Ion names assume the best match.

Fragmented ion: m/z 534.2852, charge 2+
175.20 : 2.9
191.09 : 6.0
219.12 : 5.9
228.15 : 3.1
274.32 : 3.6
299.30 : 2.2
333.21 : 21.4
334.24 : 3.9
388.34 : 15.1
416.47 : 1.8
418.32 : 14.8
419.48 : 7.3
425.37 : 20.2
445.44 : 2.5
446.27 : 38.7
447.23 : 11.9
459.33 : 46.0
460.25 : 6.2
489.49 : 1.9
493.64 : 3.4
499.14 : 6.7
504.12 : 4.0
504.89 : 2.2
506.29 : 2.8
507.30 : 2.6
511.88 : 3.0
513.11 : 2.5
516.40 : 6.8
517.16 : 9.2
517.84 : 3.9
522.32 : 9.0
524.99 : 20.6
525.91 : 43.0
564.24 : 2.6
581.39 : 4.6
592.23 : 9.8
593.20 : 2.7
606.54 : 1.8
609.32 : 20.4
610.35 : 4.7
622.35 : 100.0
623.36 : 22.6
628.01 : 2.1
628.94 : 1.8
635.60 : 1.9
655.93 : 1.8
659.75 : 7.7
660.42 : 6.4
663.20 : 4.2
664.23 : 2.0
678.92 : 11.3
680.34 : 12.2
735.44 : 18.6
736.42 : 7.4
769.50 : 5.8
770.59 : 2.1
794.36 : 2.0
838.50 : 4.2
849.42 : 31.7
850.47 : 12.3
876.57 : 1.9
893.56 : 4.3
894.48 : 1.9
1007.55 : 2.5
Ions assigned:
- y1, 175.20
- y2, 274.32
- y3, 388.34
- y4, 459.33
- y5, 622.35
- y6, 735.44
- y7, 849.42
- y7^2, 425.37
- b2, 219.12
- b3, 333.21
- b4, 446.27
- b5, 609.32
- b6, 680.34
- b7, 794.36
- b8, 893.56
- b5-17, 592.23
- a2, 191.09
- a4, 418.32
- b4 13C, 447.23
- y4 13C, 460.25
- b5-17 13C, 593.20
- b5 13C, 610.35
- y5 13C, 623.36
- y6 13C, 736.42
- y7 13C, 850.47
- b8 13C, 894.48
ID: AFNLYANVR (prob. 99%)
Modified residues: none
Theoretical neutral mass: 1066.5560 Da
Matched intensity: 68%
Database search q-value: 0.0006

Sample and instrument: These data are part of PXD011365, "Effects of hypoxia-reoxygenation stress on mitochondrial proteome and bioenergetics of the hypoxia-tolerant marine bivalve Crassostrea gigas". In terms of species, the sample is from Magallana gigas. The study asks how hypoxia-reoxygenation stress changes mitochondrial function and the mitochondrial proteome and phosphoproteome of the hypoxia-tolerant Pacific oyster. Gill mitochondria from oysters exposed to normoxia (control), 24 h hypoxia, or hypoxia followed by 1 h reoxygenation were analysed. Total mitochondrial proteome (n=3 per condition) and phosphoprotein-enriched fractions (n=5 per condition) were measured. Experimental condition: material: gill mitochondria; extract: phosphoprotein-enriched mitochondrial proteins. The proteins were cleaved with trypsin. Fragment tolerance: 0.5 m/z.